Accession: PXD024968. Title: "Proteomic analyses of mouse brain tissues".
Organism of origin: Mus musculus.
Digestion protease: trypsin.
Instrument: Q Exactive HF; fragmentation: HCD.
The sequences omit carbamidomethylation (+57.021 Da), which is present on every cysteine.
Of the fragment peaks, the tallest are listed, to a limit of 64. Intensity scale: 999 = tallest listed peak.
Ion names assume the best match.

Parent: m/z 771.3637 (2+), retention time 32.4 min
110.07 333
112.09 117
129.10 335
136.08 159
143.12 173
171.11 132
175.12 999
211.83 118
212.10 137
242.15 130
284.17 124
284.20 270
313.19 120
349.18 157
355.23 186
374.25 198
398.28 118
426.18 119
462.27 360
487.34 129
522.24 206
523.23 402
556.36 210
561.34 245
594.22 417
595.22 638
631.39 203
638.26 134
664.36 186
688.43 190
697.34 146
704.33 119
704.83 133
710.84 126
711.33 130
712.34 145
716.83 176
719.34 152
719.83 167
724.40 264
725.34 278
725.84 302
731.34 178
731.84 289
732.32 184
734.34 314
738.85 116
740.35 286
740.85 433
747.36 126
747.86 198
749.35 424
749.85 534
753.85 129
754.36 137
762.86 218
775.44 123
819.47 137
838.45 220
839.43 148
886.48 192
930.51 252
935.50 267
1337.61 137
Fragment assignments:
m/z 175.12: y(1)
m/z 374.25: y(3)
m/z 487.34: y(4)
m/z 631.39: y(6)
m/z 819.47: y(8)
m/z 171.11: b(2)
m/z 284.20: b(3)
m/z 355.23: b(4)
m/z 594.22: b(6)
m/z 556.36: y(5)-H2O
m/z 930.51: y(9)-H2O
m/z 734.34: y(14)-NH3++
m/z 143.12: a(2)
m/z 112.09: imm(R-NH3)
Proposed sequence: GILAADESTGSIAKR, carrying an iron(III) ion in place of three protons (+52.911 Da) at an undetermined site, probability 90%
Measured neutral mass: 1540.713 Da